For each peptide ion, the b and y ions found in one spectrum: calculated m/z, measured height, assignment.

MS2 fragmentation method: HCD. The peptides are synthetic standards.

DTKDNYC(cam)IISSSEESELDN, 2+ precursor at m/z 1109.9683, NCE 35
133.06 33 y1
217.08 100 b2
248.09 47 y2
361.17 20 y3
460.20 29 b4
574.25 21 b5
737.31 30 b6
897.34 16 b7
1010.42 26 b8
1123.51 16 b9

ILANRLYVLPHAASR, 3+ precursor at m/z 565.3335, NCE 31
175.12 15 y1
227.18 10 b2
262.15 7 y2
271.15 26 y5++
284.68 2 b5++
298.21 2 b3
319.67 73 y6++
333.19 8 y3
341.22 2 b6++
376.21 7 y7++
404.23 35 y4
422.76 10 b7++
472.29 6 b8++
541.28 26 y5
568.36 3 b5
638.34 100 y6
645.89 1 b11++
698.89 4 y12++
734.41 49 y13++
751.42 9 y7
790.95 31 y14++
844.50 15 b7
850.49 6 y8
943.57 40 b8
1056.66 28 b9

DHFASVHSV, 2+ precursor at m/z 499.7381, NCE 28
118.09 1 y1
205.12 14 y2
253.09 100 b2
342.18 24 y3
397.68 42 b7++
400.16 28 b3
441.20 29 b8++
442.22 15 y8++
471.20 11 b4
528.28 7 y5
558.23 6 b5
599.31 25 y6
657.30 14 b6
746.38 43 y7
794.36 5 b7
881.39 1 b8

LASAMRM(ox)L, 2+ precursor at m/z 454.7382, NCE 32
132.10 3 y1
185.13 46 b2
272.16 6 b3
279.14 3 y2
283.64 1 y4++
319.16 1 y5++
343.20 1 b4
362.68 1 y6++
389.19 6 b7++
435.24 9 y3
566.28 29 y4
630.34 2 b6
637.32 22 y5
724.35 100 y6
777.37 9 b7
795.39 45 y7

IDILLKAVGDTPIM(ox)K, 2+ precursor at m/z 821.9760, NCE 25
147.11 14 y1
229.12 13 b2
294.15 24 y2
342.20 47 b3
455.29 57 b4
504.29 53 y4
538.29 3 y10++
568.37 40 b5
594.84 10 y11++
605.33 100 y5
651.38 19 y12++
675.41 3 b13++
696.47 9 b6
707.92 77 y13++
720.36 14 y6
748.92 3 b14++
767.50 42 b7
777.38 73 y7
866.57 58 b8
876.45 46 y8
923.59 9 b9
947.49 76 y9
1038.62 65 b10
1075.58 50 y10
1139.67 22 b11
1188.67 19 y11
1349.80 11 b13

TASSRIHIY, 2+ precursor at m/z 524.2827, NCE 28
173.09 17 b2
182.08 6 y1
260.12 1 b3
295.17 24 y2
377.20 100 b7++
432.22 5 y3
433.75 61 b8++
438.24 9 y7++
473.76 7 y8++
503.26 5 b5
545.31 1 y4
616.34 10 b6
701.41 2 y5
753.40 84 b7
788.44 5 y6
866.48 3 b8
875.47 35 y7
946.51 4 y8

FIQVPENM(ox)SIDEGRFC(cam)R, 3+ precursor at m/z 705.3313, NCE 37
175.12 93 y1
261.16 100 b2
348.17 16 y5++
389.22 94 b3
412.70 68 y6++
482.22 18 y3
570.27 24 y9++
695.34 14 y5
700.81 18 y11++
765.33 24 y12++
813.85 92 y13++
824.38 62 y6
863.39 17 y14++
927.42 11 y15++

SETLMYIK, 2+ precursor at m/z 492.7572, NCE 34
147.11 54 y1
217.08 100 b2
260.20 51 y2
318.13 17 b3
423.26 58 y3
431.21 1 b4
554.30 72 y4
667.38 39 y5
768.43 93 y6
897.48 5 y7

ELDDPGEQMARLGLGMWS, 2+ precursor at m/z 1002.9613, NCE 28
243.13 15 b2
292.13 100 y2
358.16 6 b3
423.17 9 y3
473.19 20 b4
570.24 6 b5
593.28 6 y5
627.26 9 b6
650.30 5 y6
706.83 8 b13++
756.30 19 b7
763.37 14 b14++
763.38 14 y7
766.87 79 y14++
791.88 14 b15++
824.38 5 y15++
857.40 6 b16++
884.36 13 b8
919.48 51 y8
990.52 47 y9
1121.56 56 y10
1249.62 51 y11
1355.63 13 b12
1378.66 20 y12
1412.65 8 b13
1435.68 24 y13
1525.73 14 b14
1532.73 81 y14
1582.75 9 b15
1647.76 6 y15
1713.79 18 b16
1762.79 8 y16

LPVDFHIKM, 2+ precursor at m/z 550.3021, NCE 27
150.06 11 y1
211.14 8 b2
278.15 13 y2
310.21 2 b3
391.24 3 y3
411.73 1 b7++
425.24 3 b4
445.23 4 y7++
475.78 14 b8++
493.76 100 y8++
528.30 3 y4
572.31 2 b5
675.36 6 y5
709.37 13 b6
790.39 15 y6
822.45 8 b7
889.46 21 y7
950.55 6 b8
986.51 16 y8

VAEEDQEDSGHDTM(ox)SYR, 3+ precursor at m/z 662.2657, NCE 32
171.11 100 b2
175.12 16 y1
300.16 18 b3
338.18 5 y2
425.21 15 y3
429.20 2 b4
463.20 10 y7++
491.71 7 y8++
535.22 26 y9++
544.22 3 b5
572.25 7 y4
592.74 29 y10++
657.26 31 y11++
672.28 3 b6
673.30 20 y5
721.29 27 y12++
778.80 62 y13++
788.32 27 y6
843.32 59 y14++
907.84 83 y15++
925.38 16 y7
943.36 86 y16++
982.40 19 y8
1069.44 26 y9
1184.46 20 y10
1313.51 11 y11

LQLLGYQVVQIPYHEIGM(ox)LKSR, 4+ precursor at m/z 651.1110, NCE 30
242.15 94 b2
262.15 4 y2
355.23 44 b3
449.57 9 y11+++
468.32 9 b4
487.26 5 y12+++
525.34 6 b5
543.79 10 y9++
562.97 6 y14+++
638.68 8 y16+++
673.85 100 y11++
688.40 12 b6
693.03 5 y17+++
707.39 7 y6
730.39 31 y12++
749.74 17 y19+++
787.43 15 y20+++
794.42 44 y13++
816.46 16 b7
843.95 78 y14++
893.49 51 y15++
915.53 11 b8
949.51 17 y8
957.52 26 y16++
1039.05 4 y17++
1067.56 20 y18++
1142.66 5 b10
1346.69 11 y11

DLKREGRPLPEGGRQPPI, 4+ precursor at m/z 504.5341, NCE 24
132.10 3 y1
229.12 2 b2
229.15 6 y2
326.21 6 y3
388.23 1 b10+++
431.24 6 b11+++
521.29 4 b14+++
533.31 2 b9++
563.98 100 b15+++
596.33 18 b16+++
596.34 18 y16+++
628.68 1 b17+++
646.36 2 b11++
724.41 2 y7